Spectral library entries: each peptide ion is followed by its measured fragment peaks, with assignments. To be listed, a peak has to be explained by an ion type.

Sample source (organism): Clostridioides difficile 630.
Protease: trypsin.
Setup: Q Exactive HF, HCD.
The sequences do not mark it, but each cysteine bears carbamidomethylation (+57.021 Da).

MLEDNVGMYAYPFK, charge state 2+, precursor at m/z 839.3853
104.053|0.10 "imm M"
120.081|0.21 "imm F"
129.102|0.22 "y1-H2O"
130.086|0.06 "y1-NH3"
136.076|0.23 "imm Y"
147.113|0.20 "y1"
217.137|1.00 "a2"
243.133|0.08 "int LE"
245.130|0.37 "b2"
294.181|0.08 "y2"
391.234|0.88 "y3"
489.196|0.05 "b4"
554.297|0.21 "y4"
625.334|0.08 "y5"
788.393|0.07 "y6"
976.453|0.57 "y8"
1433.632|0.08 "y12"
Match confidence: 0.99

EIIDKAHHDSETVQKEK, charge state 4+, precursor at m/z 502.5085
102.055|0.11 "a1"
110.072|0.39 "imm H"
129.103|1.00 "y1-H2O"
130.086|0.28 "y1-NH3"
147.113|0.35 "y1"
215.139|0.71 "a2"
243.136|0.13 "b2"
258.145|0.32 "y2-H2O"
276.155|0.30 "y2"
404.250|0.20 "y3"
514.301|0.17 "y4-H2O"
515.283|0.30 "y4-NH3"
521.257|0.12 "b9-H2O^2"
532.317|0.21 "y4"
551.278|0.12 "y14^3"
588.965|0.13 "y15^3"
600.794|0.11 "y10^2"
629.297|0.22 "b11-H2O^2"
631.376|0.12 "y5"
679.822|0.21 "b12-H2O^2"
826.403|0.14 "y14^2"
Match confidence: 0.99

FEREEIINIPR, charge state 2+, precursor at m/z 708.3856
112.087|0.16 "imm R-NH3"
120.081|0.69 "imm F"
158.093|0.09 "y1-NH3"
175.120|0.39 "y1"
249.124|0.34 "a2"
255.146|0.93 "y2-NH3"
272.171|0.65 "y2"
277.118|0.22 "b2"
385.257|0.16 "y3"
416.194|0.09 "b3-NH3"
433.219|0.27 "b3"
499.297|0.26 "y4"
561.819|0.17 "y9-NH3^2"
570.331|0.81 "y9^2"
612.385|0.37 "y5"
674.278|0.09 "b5-NH3"
691.312|0.25 "b5"
699.876|0.41 "p-NH3^2"
725.467|0.46 "y6"
804.390|0.24 "b6"
854.512|0.41 "y7"
917.483|0.21 "b7"
965.543|0.09 "y8-H2O"
983.553|0.60 "y8"
1031.515|1.00 "b8"
1116.603|0.54 "a9"
1122.623|0.27 "y9-NH3"
1144.603|0.49 "b9"
Match confidence: 0.99

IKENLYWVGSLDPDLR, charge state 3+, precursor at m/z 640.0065
136.076|0.25 "imm Y"
159.092|0.49 "imm W"
173.129|0.07 "int SL-CO"
175.119|0.13 "y1"
201.124|0.05 "int SL"
242.187|0.03 "b2"
250.646|0.08 "y4^2"
288.203|1.00 "y2"
350.150|0.07 "int YW"
357.177|0.06 "int ENL"
391.199|0.02 "int NLY"
483.258|0.06 "y4-NH3"
500.283|1.00 "y4"
598.360|0.06 "b5"
615.309|0.21 "y5"
728.395|0.09 "y6"
744.399|0.03 "b6-NH3"
761.422|0.16 "b6"
815.427|0.11 "y7"
854.433|0.08 "y8-H2O"
872.447|0.68 "y8"
930.476|0.03 "b7-NH3"
947.501|0.22 "b7"
971.515|0.11 "y9"
Match confidence: 0.99